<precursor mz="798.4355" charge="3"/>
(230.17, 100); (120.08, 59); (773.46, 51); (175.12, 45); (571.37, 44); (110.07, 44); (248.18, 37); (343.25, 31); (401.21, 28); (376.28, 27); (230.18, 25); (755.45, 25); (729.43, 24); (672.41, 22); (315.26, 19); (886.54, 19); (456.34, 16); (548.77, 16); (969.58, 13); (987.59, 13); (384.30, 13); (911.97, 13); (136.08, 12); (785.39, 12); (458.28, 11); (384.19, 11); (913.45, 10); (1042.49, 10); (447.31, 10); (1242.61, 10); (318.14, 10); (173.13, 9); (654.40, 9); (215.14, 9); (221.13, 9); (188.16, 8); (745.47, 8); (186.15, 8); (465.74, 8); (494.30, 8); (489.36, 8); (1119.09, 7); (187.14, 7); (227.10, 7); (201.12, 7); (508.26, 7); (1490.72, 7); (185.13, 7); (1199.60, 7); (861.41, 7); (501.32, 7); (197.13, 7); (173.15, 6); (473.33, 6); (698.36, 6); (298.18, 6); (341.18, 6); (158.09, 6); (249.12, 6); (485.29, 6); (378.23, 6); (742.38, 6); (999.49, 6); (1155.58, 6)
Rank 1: (tmt)-LLDTTITFSLEQSGTRPER
Confidence: very strong
Calculated monoisotopic mass: 2392.2801 Da | Error: +1.9 ppm | Explained intensity: 65% | Bonds covered: 10 of 18 | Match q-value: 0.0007 | Neutral mass: 2392.285 Da
Annotated peaks: 120.08 -> F immonium; 158.09 -> y1-NH3; 173.13 -> int. SL-CO; 175.12 -> y1; 187.14 -> int. TI-CO; 197.13 -> int. TI-H2O; 201.12 -> int. SL; 215.14 -> int. TI; 221.13 -> int. TF-CO; 227.10 -> int. PE; 230.17 -> tag ion; 249.12 -> int. TF; 315.26 -> a1; 343.25 -> b1; 384.19 -> y3-NH3; 401.21 -> y3; 456.34 -> b2; 465.74 -> y8^2; 571.37 -> b3; 654.40 -> b4-H2O; 672.41 -> b4; 698.36 -> y6-NH3; 745.47 -> a5; 755.45 -> b5-H2O; 773.46 -> b5; 785.39 -> y7-NH3; 886.54 -> b6; 911.97 -> y16^2; 913.45 -> y8-NH3; 969.58 -> b7-H2O; 987.59 -> b7; 1042.49 -> y9-NH3; 1155.58 -> y10-NH3; 1242.61 -> y11-NH3; 1490.72 -> y13-NH3

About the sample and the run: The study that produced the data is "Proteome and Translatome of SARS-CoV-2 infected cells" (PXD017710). Sample organism: Homo sapiens. Experimental condition: run type: fraction series; material: cells; fraction: 5. The proteins had been digested by trypsin. Instrument: Q Exactive HF, HCD.